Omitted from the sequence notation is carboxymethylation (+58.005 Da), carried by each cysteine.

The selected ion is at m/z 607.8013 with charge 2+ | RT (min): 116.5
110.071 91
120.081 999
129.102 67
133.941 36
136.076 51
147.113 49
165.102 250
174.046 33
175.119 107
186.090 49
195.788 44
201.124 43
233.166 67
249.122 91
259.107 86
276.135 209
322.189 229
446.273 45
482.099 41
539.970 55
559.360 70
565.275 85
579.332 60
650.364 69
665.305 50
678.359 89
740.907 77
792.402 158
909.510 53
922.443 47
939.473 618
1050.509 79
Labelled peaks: 175.119 (y1); 322.189 (y2); 565.275 (y4); 678.359 (y5); 792.402 (y6); 939.473 (y7); 276.135 (b2); 922.443 (y7-NH3); 1050.509 (y8-NH3); 259.107 (b2-NH3); 120.081 (F immonium)
Candidate: FQFNLQDFR
Estimated probability: 99%
Mods: none
Molecular formula: C57H79N15O15
Monoisotopic mass: 1213.5880 Da
Error: +0.0 ppm
Bond coverage: 6 of 8
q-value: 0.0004
Organism: Homo sapiens
Observed mass: 1213.588 Da

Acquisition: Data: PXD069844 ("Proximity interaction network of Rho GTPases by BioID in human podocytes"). The sample comes from Homo sapiens. Proteins were digested with trypsin. Instrument: Orbitrap Fusion.